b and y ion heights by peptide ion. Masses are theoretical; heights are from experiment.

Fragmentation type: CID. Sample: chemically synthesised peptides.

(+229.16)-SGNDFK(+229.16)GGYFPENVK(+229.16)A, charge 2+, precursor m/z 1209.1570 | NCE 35
447.313 16% [y2]
488.267 3% [b3]
546.381 6% [y3]
603.294 36% [b4]
660.424 18% [y4]
692.867 2% [b9 2+]
750.362 5% [b5]
766.401 7% [b10 2+]
789.467 4% [y5]
814.927 1% [b11 2+]
834.480 7% [y11 2+]
879.449 4% [b12 2+]
886.520 67% [y6]
908.014 79% [y12 2+]
936.470 16% [b13 2+]
965.527 4% [y13 2+]
986.004 13% [b14 2+]
1022.549 4% [y14 2+]
1033.588 25% [y7]
1051.060 15% [y15 2+]
1107.620 27% [b6]
1164.641 100% [b7]
1196.651 3% [y8]
1221.663 8% [b8]
1253.673 9% [y9]
1310.694 29% [y10]
1384.726 27% [b9]
1531.795 45% [b10]
1628.847 1% [b11]
1667.952 6% [y11]
1757.890 12% [b12]
1815.021 23% [y12]
1871.933 8% [b13]
1930.047 2% [y13]
1971.001 11% [b14]

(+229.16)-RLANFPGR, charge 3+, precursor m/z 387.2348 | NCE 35
165.100 7% [y3 2+]
175.119 25% [y1]
193.639 12% [b1 2+]
232.140 14% [y2]
238.634 2% [y4 2+]
250.181 3% [b2 2+]
285.700 4% [b3 2+]
329.193 100% [y3]
331.174 2% [y6 2+]
342.721 25% [b4 2+]
416.256 38% [b5 2+]
464.782 18% [b6 2+]
476.262 22% [y4]
493.293 64% [b7 2+]
570.393 2% [b3]
590.305 12% [y5]
661.342 5% [y6]
684.435 3% [b4]
774.426 3% [y7]
831.504 3% [b5]

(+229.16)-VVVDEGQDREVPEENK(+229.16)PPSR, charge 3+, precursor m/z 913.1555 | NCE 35
329.239 13% [b1]
359.204 2% [y3]
428.307 15% [b2]
456.257 11% [y4]
464.282 3% [y6 2+]
527.375 12% [b3]
528.804 8% [y7 2+]
593.325 2% [y8 2+]
614.330 12% [b9 2+]
641.851 6% [y9 2+]
642.402 94% [b4]
678.852 13% [b10 2+]
691.385 13% [y10 2+]
728.386 15% [b11 2+]
755.907 5% [y11 2+]
771.445 24% [b5]
776.912 5% [b12 2+]
813.514 9% [y5]
828.466 4% [b6]
833.957 100% [y12 2+]
841.433 24% [b13 2+]
891.471 26% [y13 2+]
905.955 2% [b14 2+]
927.557 14% [y6]
955.500 3% [y14 2+]
956.525 4% [b7]
962.976 6% [b15 2+]
984.011 27% [y15 2+]
1048.532 68% [y16 2+]
1056.600 19% [y7]
1071.552 30% [b8]
1106.046 9% [y17 2+]
1155.580 17% [y18 2+]
1185.642 4% [y8]
1190.131 2% [b17 2+]
1205.114 40% [y19 2+]
1227.653 1% [b9]
1238.658 4% [b18 2+]
1282.174 17% [b19 2+]
1282.695 36% [y9]
1356.696 4% [b10]
1381.764 11% [y10]
1455.764 4% [b11]
1510.806 5% [y11]
1666.907 9% [y12]
1681.859 2% [b13]
1810.902 1% [b14]

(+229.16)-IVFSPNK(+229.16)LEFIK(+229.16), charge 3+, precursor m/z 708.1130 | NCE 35
343.254 11% [b1]
376.276 9% [y1]
442.323 5% [b2]
489.360 3% [y2]
589.391 4% [b3]
618.410 100% [y6 2+]
622.892 9% [b7 2+]
636.428 8% [y3]
675.431 4% [y7 2+]
676.423 10% [b4]
679.434 31% [b8 2+]
723.958 6% [y8 2+]
743.955 6% [b9 2+]
765.471 5% [y4]
767.474 8% [y9 2+]
817.490 4% [b10 2+]
841.008 13% [y10 2+]
874.032 8% [b11 2+]
878.555 3% [y5]
890.542 21% [y11 2+]

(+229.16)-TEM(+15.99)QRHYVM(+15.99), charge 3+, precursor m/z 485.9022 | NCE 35
166.053 17% [y1]
265.122 6% [y2]
425.205 7% [y6 2+]
428.185 3% [y3]
446.231 5% [b5 2+]
460.260 8% [b2]
498.723 7% [y7 2+]
514.761 25% [b6 2+]
565.244 2% [y4]
596.293 56% [b7 2+]
645.827 100% [b8 2+]

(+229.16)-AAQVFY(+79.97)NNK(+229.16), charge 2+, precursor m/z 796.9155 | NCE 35
301.207 36% [b1]
372.244 43% [b2]
376.276 51% [y1]
490.319 46% [y2]
500.303 100% [b3]
547.268 2% [y6 2+]
599.371 79% [b4]
604.362 24% [y3]
646.816 2% [y8 2+]
746.440 44% [b5]
847.391 36% [y4]
989.469 21% [b6]
994.460 96% [y5]
1093.528 62% [y6]
1103.512 24% [b7]
1217.555 41% [b8]
1221.587 3% [y7]
1292.624 35% [y8]

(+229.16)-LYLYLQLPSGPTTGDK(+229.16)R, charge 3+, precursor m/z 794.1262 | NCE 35
266.692 50% [y2 2+]
343.254 14% [b1]
403.240 1% [y5 2+]
502.290 8% [y7 2+]
506.318 17% [b2]
530.801 9% [y8 2+]
532.377 32% [y2]
574.317 2% [y9 2+]
619.402 31% [b3]
622.843 100% [y10 2+]
647.404 2% [y3]
679.385 15% [y11 2+]
704.425 4% [y4]
743.415 12% [y12 2+]
782.465 42% [b4]
799.957 1% [y13 2+]
805.473 2% [y5]
881.488 31% [y14 2+]
895.549 25% [b5]
906.521 2% [y6]
938.031 21% [y15 2+]
1003.573 10% [y7]
1019.562 39% [y16 2+]
1023.608 46% [b6]
1060.595 6% [y8]
1103.630 11% [b16 2+]
1136.692 39% [b7]
1147.627 7% [y9]
1244.680 54% [y10]
1320.776 2% [b9]
1357.764 4% [y11]
1377.798 1% [b10]
1848.995 11% [b15]

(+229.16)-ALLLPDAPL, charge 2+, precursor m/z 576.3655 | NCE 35
229.155 48% [y2]
300.192 2% [y3]
512.271 44% [y5]
527.375 6% [b3]
625.356 5% [y6]
640.460 54% [b4]
852.539 4% [b6]
923.576 100% [b7]

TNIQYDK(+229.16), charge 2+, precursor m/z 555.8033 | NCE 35
216.098 30% [b2]
329.182 22% [b3]
376.276 25% [y1]
391.716 4% [y4 2+]
448.258 34% [y5 2+]
457.241 23% [b4]
491.303 55% [y2]
505.279 9% [y6 2+]
620.304 19% [b5]
654.366 100% [y3]
735.331 9% [b6]
782.425 61% [y4]
895.509 16% [y5]

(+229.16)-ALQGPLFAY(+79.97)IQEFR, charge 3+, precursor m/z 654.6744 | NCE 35
301.207 3% [b1]
322.187 21% [y2]
346.690 3% [y5 2+]
414.291 7% [b2]
451.230 35% [y3]
468.205 6% [y6 2+]
503.723 39% [y7 2+]
542.350 41% [b3]
577.258 100% [y8 2+]
579.289 28% [y4]
599.371 32% [b4]
633.800 72% [y9 2+]
682.326 11% [y10 2+]
692.373 37% [y5]
696.424 4% [b5]
710.837 14% [y11 2+]
809.508 72% [b6]
831.408 3% [y13 2+]
935.402 43% [y6]
956.577 26% [b7]
1006.439 33% [y7]
1027.614 7% [b8]
1153.508 11% [y8]
1266.592 1% [y9]
1270.643 7% [b9]
1383.728 2% [b10]

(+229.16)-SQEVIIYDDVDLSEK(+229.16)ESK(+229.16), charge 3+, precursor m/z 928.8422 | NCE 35
317.202 2% [b1]
376.276 7% [y1]
445.261 5% [b2]
463.308 12% [y2]
475.308 16% [y4 2+]
539.829 4% [y5 2+]
574.303 22% [b3]
583.345 7% [y6 2+]
592.350 7% [y3]
639.887 100% [y7 2+]
673.372 25% [b4]
697.401 10% [y8 2+]
746.935 54% [y9 2+]
786.456 33% [b5]
804.448 38% [y10 2+]
861.962 9% [y11 2+]
899.540 30% [b6]
943.493 11% [y12 2+]
949.608 6% [y4]
1000.035 23% [y13 2+]
1056.578 24% [y14 2+]
1062.603 6% [b7]
1078.651 3% [y5]
1097.088 7% [b15 2+]
1106.112 23% [y15 2+]
1161.609 27% [b16 2+]
1165.683 12% [y6]
1170.633 9% [y16 2+]
1177.630 23% [b8]
1205.125 5% [b17 2+]
1234.662 8% [y17 2+]
1278.767 27% [y7]
1292.657 24% [b9]
1391.726 4% [b10]
1393.794 9% [y8]
1492.862 1% [y9]
1506.753 32% [b11]
1607.889 2% [y10]
1619.837 2% [b12]
1706.869 2% [b13]
1722.916 2% [y11]
1835.911 2% [b14]
1885.979 4% [y12]

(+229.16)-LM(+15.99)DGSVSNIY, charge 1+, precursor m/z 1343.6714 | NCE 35
490.290 4% [b2]
605.317 45% [b3]
662.338 2% [b4]
739.362 1% [y7]
749.370 10% [b5]
848.439 21% [b6]
935.471 10% [b7]
1001.424 3% [y9]
1049.513 43% [b8]
1162.598 100% [b9]

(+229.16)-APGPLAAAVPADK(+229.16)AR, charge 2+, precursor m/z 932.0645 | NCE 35
301.207 8% [b1]
455.282 2% [b3]
552.334 1% [b4]
603.414 26% [y3]
665.418 5% [b5]
704.927 3% [y12 2+]
718.441 2% [y4]
736.456 6% [b6]
781.964 100% [y14 2+]
807.493 6% [b7]
809.490 2% [b13 2+]
845.009 4% [b14 2+]
878.530 40% [b8]
886.531 30% [y6]
977.598 15% [b9]
985.599 6% [y7]
1056.636 8% [y8]
1127.673 9% [y9]
1145.688 2% [b11]
1198.711 10% [y10]
1260.715 13% [b12]
1408.847 6% [y12]
1465.869 1% [y13]
1562.922 37% [y14]
1689.010 2% [b14]

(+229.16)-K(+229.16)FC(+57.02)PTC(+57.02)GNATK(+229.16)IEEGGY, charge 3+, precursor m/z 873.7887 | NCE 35
294.218 2% [b1 2+]
367.752 4% [b2 2+]
425.167 4% [y4]
447.767 33% [b3 2+]
496.294 6% [b4 2+]
512.779 2% [y7 2+]
546.817 17% [b5 2+]
554.209 4% [y5]
563.303 2% [y8 2+]
587.428 17% [b1]
598.822 2% [y9 2+]
626.833 21% [b6 2+]
655.843 21% [y10 2+]
667.293 8% [y6]
684.354 6% [y11 2+]
712.365 100% [b8 2+]
734.497 27% [b2]
747.884 33% [b9 2+]
764.369 8% [y12 2+]
798.407 23% [b10 2+]
863.419 4% [y14 2+]
894.527 12% [b3]
943.435 6% [y15 2+]
977.036 63% [b11 2+]
1016.969 4% [y16 2+]
1024.551 25% [y7]
1033.578 38% [b12 2+]
1092.628 12% [b5]
1098.100 17% [b13 2+]
1125.599 38% [y8]
1162.621 10% [b14 2+]
1191.132 4% [b15 2+]
1196.636 23% [y9]
1219.642 4% [b16 2+]
1252.658 4% [b6]
1309.680 6% [b7]
1310.679 8% [y10]
1367.700 15% [y11]
1423.723 4% [b8]
1494.760 2% [b9]
1527.731 8% [y12]
1628.779 2% [y13]
1725.832 8% [y14]